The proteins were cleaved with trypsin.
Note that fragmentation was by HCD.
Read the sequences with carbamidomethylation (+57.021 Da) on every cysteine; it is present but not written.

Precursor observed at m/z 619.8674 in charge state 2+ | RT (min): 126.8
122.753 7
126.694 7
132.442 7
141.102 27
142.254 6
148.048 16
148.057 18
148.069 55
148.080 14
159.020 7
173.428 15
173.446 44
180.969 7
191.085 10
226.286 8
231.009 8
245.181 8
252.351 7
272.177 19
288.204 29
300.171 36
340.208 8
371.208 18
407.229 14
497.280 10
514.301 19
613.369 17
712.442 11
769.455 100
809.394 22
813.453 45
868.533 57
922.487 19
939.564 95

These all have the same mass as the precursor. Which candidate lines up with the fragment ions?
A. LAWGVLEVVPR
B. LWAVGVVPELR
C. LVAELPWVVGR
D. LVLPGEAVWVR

Select B (LWAVGVVPELR). Ion matches (b and y): 4 for A, 9 for B, 0 for C and 0 for D.

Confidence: 0.99
Ion assignments: 288.204 y2, 514.301 y4, 613.369 y5, 712.442 y6, 769.455 y7, 868.533 y8, 939.564 y9, 300.171 b2, 371.208 b3, 497.280 y4-NH3, 272.177 a2